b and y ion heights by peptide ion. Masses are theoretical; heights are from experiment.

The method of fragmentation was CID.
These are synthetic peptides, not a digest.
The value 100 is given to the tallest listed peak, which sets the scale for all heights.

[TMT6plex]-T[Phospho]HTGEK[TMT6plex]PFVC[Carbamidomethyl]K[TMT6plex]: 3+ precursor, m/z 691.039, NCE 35
318.1910,"2" y3^2
376.2757,"18" y1
411.1842,"14" b1
440.2516,"3" y5^2
536.3064,"14" y2
548.2431,"15" b2
596.8100,"52" b6^2
618.8806,"29" y6^2
635.3748,"10" y3
645.3364,"3" b7^2
649.2908,"17" b3
683.4019,"2" y7^2
706.3123,"2" b4
711.9126,"33" y8^2
718.8706,"4" b8^2
762.4365,"25" y9^2
768.4048,"8" b9^2
782.4432,"5" y4
830.9659,"100" y10^2
835.3549,"10" b5
848.4202,"2" b10^2
879.4960,"41" y5

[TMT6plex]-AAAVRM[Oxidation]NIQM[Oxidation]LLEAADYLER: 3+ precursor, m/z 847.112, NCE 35
580.3090,"100" y4
787.4414,"20" b12^2
837.4101,"40" y7
966.4527,"20" y8
980.5133,"60" b16^2
1192.6208,"40" y10

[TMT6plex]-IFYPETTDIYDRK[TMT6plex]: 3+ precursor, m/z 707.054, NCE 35
266.6920,"33" y2^2
343.2543,"18" b1
376.2757,"13" y1
405.7372,"2" y4^2
462.2792,"100" y5^2
490.3227,"14" b2
519.7927,"2" y6^2
532.3768,"12" y2
570.3165,"1" y7^2
620.8404,"27" y8^2
647.4038,"2" y3
653.3860,"31" b3
685.3617,"6" y9^2
733.8881,"38" y10^2
750.4388,"2" b4
810.4671,"3" y4
815.4197,"18" y11^2
872.4432,"6" b12^2
879.4814,"17" b5
888.9539,"61" y12^2
923.5512,"4" y5
980.5291,"13" b6
1038.5781,"2" y6
1081.5768,"2" b7
1139.6259,"1" y7
1196.6036,"37" b8
1240.6735,"1" y8
1309.6877,"4" b9
1466.7688,"5" y10
1472.7511,"1" b10
1587.7780,"14" b11

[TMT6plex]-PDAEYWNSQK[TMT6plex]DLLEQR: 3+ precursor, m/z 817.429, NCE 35
303.1775,"19" y2
432.2201,"2" y3
442.2499,"33" b2
513.2870,"4" b3
545.3042,"5" y4
565.8402,"3" y7^2
629.8694,"2" y8^2
642.3297,"15" b4
658.3882,"46" y5
673.3855,"15" y9^2
730.4069,"6" y10^2
773.4152,"10" y6
805.3929,"12" b5
823.4466,"1" y11^2
839.4355,"7" b10^2
896.9490,"100" b11^2
904.9783,"21" y12^2
953.4910,"11" b12^2
969.4996,"6" y13^2
991.4723,"6" b6
1005.0181,"66" y14^2
1010.0330,"24" b13^2
1062.5316,"5" y15^2
1074.5543,"61" b14^2
1105.5151,"6" b7
1130.6731,"5" y7
1138.5836,"18" b15^2
1192.5472,"1" b8
1258.7317,"2" y8
1320.6058,"1" b9
1345.7637,"2" y9
1459.8066,"2" y10

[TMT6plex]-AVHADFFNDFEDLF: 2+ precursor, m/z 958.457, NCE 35
400.2757,"1" b2
523.2399,"1" y4
537.3347,"5" b3
566.2928,"2" b8^2
608.3718,"1" b4
623.8063,"12" b9^2
697.3406,"3" b10^2
723.3987,"5" b5
758.8226,"1" y12^2
761.8618,"17" b11^2
819.3753,"100" b12^2
870.4671,"8" b6
875.9174,"41" b13^2
899.3781,"2" y7
1017.5355,"5" b7
1046.4465,"2" y8
1131.5785,"2" b8
1246.6053,"7" b9
1393.6738,"2" b10
1516.6379,"1" y12

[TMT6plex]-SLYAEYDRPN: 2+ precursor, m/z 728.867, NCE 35
230.1135,"9" y2
317.2022,"6" b1
386.2146,"17" y3
430.2863,"10" b2
432.6960,"2" y7^2
501.2416,"5" y4
514.2276,"7" y8^2
570.7697,"14" y9^2
593.3496,"9" b3
614.3140,"53" b8^2
662.8404,"100" b9^2
664.3049,"76" y5
793.3475,"24" y6
864.3846,"7" y7
956.4927,"4" b6
1027.4480,"12" y8
1071.5197,"39" b7
1140.5320,"6" y9
1227.6207,"7" b8

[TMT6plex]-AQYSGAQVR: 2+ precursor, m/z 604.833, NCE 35
175.1190,"10" y1
274.1874,"7" y2
301.2073,"41" b1
402.2459,"5" y3
429.2659,"42" b2
454.7329,"3" y8^2
473.2831,"6" y4
530.3045,"21" y5
592.3292,"30" b3
617.3365,"32" y6
679.3613,"33" b4
736.3827,"53" b5
780.3999,"53" y7
807.4199,"53" b6
908.4584,"61" y8
935.4784,"100" b7
1034.5469,"65" b8

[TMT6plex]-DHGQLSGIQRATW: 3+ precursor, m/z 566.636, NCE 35
205.0972,"5" y1
241.6317,"6" b2^2
270.1424,"5" b3^2
306.1448,"9" y2
334.1717,"100" b4^2
345.1971,"6" b1
377.1819,"17" y3
387.7165,"2" y6^2
390.7137,"53" b5^2
416.2272,"4" y7^2
434.2297,"29" b6^2
459.7432,"3" y8^2
462.7405,"32" b7^2
482.2561,"16" b2
516.2853,"6" y9^2
519.2825,"9" b8^2
533.2831,"12" y4
539.2775,"16" b3
583.3118,"11" b9^2
608.8253,"2" y11^2
661.3416,"48" y5
667.3361,"19" b4
696.8809,"26" b11^2
747.4047,"50" b12^2
774.4257,"12" y6
780.4202,"8" b5
831.4471,"42" y7
867.4522,"1" b6
918.4792,"47" y8
924.4736,"3" b7
1031.5632,"12" y9

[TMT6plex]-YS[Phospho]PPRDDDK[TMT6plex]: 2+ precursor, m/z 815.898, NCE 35
376.2757,"64" y1
393.2336,"4" b1
439.2325,"2" y5^2
455.7229,"3" b5^2
487.7589,"1" y6^2
491.3027,"23" y2
513.2364,"2" b6^2
536.2852,"11" y7^2
560.2319,"16" b2
606.3297,"15" y3
619.7844,"6" y8^2
628.2633,"12" b8^2
657.2847,"5" b3
721.3566,"19" y4
754.3374,"17" b4
877.4577,"1" y5
910.4385,"3" b5
974.5104,"4" y6
1025.4655,"16" b6
1071.5632,"100" y7
1140.4924,"21" b7
1238.5615,"2" y8
1255.5194,"34" b8

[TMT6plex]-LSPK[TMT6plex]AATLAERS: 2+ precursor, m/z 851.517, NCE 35
262.1510,"5" y2
343.2543,"46" b1
374.2034,"14" y7^2
391.1936,"2" y3
430.2863,"46" b2
462.2307,"5" y4
513.8392,"5" b6^2
527.3391,"4" b3
564.3631,"19" b7^2
575.3148,"5" y5
620.9051,"18" b8^2
636.8773,"44" y10^2
656.4236,"26" b9^2
676.3624,"9" y6
680.3933,"54" y11^2
720.9449,"25" b10^2
747.3995,"19" y7
798.9955,"100" b11^2
818.4366,"16" y8
884.5970,"9" b4
955.6341,"9" b5
1026.6711,"9" b6
1127.7189,"7" b7
1175.6946,"4" y9
1240.8030,"7" b8
1272.7473,"47" y10
1311.8401,"7" b9
1359.7793,"49" y11
1440.8827,"19" b10

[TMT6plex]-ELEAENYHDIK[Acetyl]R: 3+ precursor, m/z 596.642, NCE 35
175.1190,"4" y1
345.2245,"10" y2
355.7008,"47" y5^2
359.2128,"8" b1
437.2325,"32" y6^2
458.3085,"42" y3
472.2969,"13" b2
494.2540,"25" y7^2
558.7753,"5" y8^2
573.3355,"100" y4
601.3395,"32" b3
608.2958,"14" b8^2
658.8151,"6" y10^2
665.8093,"54" b9^2
672.3766,"29" b4
710.3944,"79" y5
715.3572,"4" y11^2
722.3513,"15" b10^2
801.4192,"46" b5
807.4041,"31" b11^2
873.4577,"13" y6
915.4621,"47" b6
987.5007,"6" y7
1078.5254,"30" b7
1116.5432,"1" y8

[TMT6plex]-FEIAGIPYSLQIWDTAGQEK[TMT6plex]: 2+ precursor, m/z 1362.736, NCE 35
505.3183,"4" y2
506.2812,"25" b2
619.3653,"19" b3
633.3769,"2" y3
690.3984,"33" y4
747.4238,"73" b5
761.4355,"4" y5
860.5079,"79" b6
862.4832,"33" y6
932.9858,"1" y14^2
957.5607,"2" b7
977.5101,"13" y7
1120.6240,"5" b8
1163.5895,"24" y8
1207.6560,"3" b9
1276.6735,"11" y9
1320.7401,"4" b10
1404.7321,"7" y10
1448.7987,"8" b11
1517.8162,"5" y11
1561.8827,"10" b12
1604.8481,"8" y12
1747.9620,"4" b13
1767.9115,"2" y13
1862.9890,"12" b14
1864.9642,"100" y14
1964.0366,"1" b15
1978.0483,"2" y15

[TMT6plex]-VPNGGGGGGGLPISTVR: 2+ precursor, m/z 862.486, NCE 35
329.2386,"26" b1
462.2671,"4" y4
540.3343,"2" b3
597.3558,"1" b4
654.3773,"2" b5
672.4039,"17" y6
698.3706,"28" y16^2
711.3987,"1" b6
768.4202,"2" b7
785.4880,"2" y7
825.4417,"2" b8
842.5094,"3" y8
882.4631,"1" b9
899.5309,"3" y9
939.4846,"4" b10
956.5524,"3" y10
1013.5738,"3" y11
1052.5686,"15" b11
1070.5953,"4" y12
1127.6167,"4" y13
1184.6382,"9" y14
1262.7054,"3" b13
1298.6812,"2" y15
1395.7339,"100" y16
1450.7852,"1" b15
1549.8535,"4" b16

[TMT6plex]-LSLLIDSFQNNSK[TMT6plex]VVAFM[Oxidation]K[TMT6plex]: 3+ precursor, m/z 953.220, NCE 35
343.2543,"12" b1
430.2863,"25" b2
543.3704,"25" b3
656.4544,"38" b4
741.4167,"25" y4
769.5385,"25" b5
840.4851,"25" y5
884.5654,"100" b6
960.0538,"25" b13^2
987.5478,"75" y13^2
1009.5880,"75" b14^2
1045.0613,"38" y14^2
1059.1222,"75" b15^2
1094.6407,"50" b16^2
1101.6033,"25" y15^2
1158.1453,"25" y16^2
1168.1749,"25" b17^2
1258.2034,"38" y18^2